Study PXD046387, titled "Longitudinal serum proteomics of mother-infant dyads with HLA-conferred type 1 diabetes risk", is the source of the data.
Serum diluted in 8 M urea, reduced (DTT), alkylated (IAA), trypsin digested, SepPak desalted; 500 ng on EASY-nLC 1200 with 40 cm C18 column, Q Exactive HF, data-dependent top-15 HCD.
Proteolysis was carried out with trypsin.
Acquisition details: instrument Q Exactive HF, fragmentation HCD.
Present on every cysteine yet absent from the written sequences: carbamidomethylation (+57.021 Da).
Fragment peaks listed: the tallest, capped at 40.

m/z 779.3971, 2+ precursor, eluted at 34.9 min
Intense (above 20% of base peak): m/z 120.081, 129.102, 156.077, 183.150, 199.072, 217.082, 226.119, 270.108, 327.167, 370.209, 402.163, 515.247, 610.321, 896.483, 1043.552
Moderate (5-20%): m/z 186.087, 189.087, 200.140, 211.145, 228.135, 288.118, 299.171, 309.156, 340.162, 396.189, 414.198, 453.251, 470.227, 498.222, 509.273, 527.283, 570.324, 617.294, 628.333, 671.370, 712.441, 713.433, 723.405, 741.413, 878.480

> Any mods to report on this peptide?
No, none.

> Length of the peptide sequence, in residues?
14 residues long.

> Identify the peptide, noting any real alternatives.
  DTANLFPQTSLTLH [99%]

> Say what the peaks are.
y(1): 156.077
y(3): 370.209
y(5): 570.324
y(6): 671.370
y(8): 896.483
y(9): 1043.552
b(2): 217.082
b(3): 288.118
b(4): 402.163
b(5): 515.247
y(8)-H2O: 878.480
b(2)-H2O: 199.072
b(3)-H2O: 270.108
b(5)-NH3: 498.222
a(2): 189.087
internal AN: 186.087
internal NL-CO: 200.140
internal PQ: 226.119
internal NL: 228.135
internal ANL: 299.171
internal PQT-H2O: 309.156
internal PQT: 327.167
internal PQTS: 414.198
internal PQTSL: 527.283
internal PQTSLT: 628.333
imm(F): 120.081